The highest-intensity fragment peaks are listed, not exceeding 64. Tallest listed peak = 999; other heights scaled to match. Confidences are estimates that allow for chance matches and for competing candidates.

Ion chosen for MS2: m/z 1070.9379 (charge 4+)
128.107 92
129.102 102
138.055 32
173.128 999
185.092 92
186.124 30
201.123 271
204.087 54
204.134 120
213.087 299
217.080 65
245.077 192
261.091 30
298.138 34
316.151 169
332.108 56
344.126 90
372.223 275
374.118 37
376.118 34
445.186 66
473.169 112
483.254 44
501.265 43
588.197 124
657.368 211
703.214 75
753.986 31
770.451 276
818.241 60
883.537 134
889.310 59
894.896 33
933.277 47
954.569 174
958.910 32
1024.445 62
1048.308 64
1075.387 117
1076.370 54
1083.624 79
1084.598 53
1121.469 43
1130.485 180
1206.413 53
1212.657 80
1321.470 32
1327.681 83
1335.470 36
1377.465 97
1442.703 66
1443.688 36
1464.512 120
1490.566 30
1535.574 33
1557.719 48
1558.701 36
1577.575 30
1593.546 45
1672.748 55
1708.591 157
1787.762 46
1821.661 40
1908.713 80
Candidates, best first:
1) TVDESGNMGEREDDEEDIPDMEDDDDDEEAIIREPAGK, almost certain
PTMs: none; Molecular formula: C169H262N46O80S2; Monoisotopic mass: 4279.7289 Da; Error: -1.5 ppm; Cleavages seen: 22 of 37; Protein: Autophagy-related protein 3 (atg3, A1DF15)
Peak annotations: y2 +GK 204.134 | y4 +PA 372.223 | y5 +E 501.265 | y6 +R 657.368 | y7 +I 770.451 | y8 +I 883.537 | y9 +A 954.569 | y10 +E 1083.624 | y11 +E 1212.657 | y12 +D 1327.681 | y13 +D 1442.703 | y14 +D 1557.719 | y15 +D 1672.748 | y16 +D 1787.762 | y17²⁺ +E 958.910 | y18²⁺ +M 1024.445 | y20²⁺ +PD 1130.485 | y20³⁺ 753.986 | b2 +TV 201.123 | b3 +D 316.151 | b4 +E 445.186 | b14 1535.574 | b17 +EED 1908.713 | y1-H2O 129.102 | y2-H2O 186.124 | y5-H2O 483.254 | y20-H2O²⁺ 1121.469 | b3-H2O 298.138 | a2 173.128 | PD-CO internal 185.092 | PD internal 213.087 | ES internal 217.080 | DE internal 245.077 | ME internal 261.091 | DES internal 332.108 | PDM internal 344.126 | DEE internal 374.118 | DME internal 376.118 | PDME internal 473.169 | PDMED internal 588.197

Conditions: Digestion of the proteins employed trypsin. Spectra from Q Exactive HF.